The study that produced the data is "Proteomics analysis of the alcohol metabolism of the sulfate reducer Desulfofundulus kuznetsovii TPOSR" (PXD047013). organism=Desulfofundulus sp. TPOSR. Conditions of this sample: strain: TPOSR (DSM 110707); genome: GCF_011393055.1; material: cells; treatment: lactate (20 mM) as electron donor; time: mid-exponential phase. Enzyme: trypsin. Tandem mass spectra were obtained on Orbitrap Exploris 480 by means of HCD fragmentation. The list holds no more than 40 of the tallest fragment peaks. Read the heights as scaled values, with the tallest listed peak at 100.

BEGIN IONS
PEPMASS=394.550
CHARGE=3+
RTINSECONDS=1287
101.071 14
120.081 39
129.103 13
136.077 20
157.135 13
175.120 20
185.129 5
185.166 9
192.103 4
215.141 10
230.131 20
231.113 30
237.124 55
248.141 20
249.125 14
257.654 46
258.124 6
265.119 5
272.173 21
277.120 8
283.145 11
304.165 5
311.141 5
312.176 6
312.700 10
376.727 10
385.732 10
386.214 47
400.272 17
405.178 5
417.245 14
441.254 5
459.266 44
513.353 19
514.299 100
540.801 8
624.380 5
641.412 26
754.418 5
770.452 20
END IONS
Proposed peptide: TYFEQLKPR
Match probability: 0.99
Bond coverage: 8 of 8; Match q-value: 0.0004; Source protein: Uncharacterized protein (SAMN02745219_00943, A0A1M6DJU8); Location: 37-45
Peak assignments: 101.071 imm. Q | 120.081 imm. F | 136.077 imm. Y | 175.120 y1 | 237.124 a2 | 249.125 int(FE-CO) | 265.119 b2 | 272.173 y2 | 277.120 int(FE) | 283.145 int(YF-CO) | 311.141 int(YF) | 312.700 y5-NH3++ | 376.727 y6-H2O++ | 385.732 y6++ | 400.272 y3 | 405.178 int(FEQ) | 459.266 y7++ | 513.353 y4 | 540.801 y8++ | 624.380 y5-NH3 | 641.412 y5 | 770.452 y6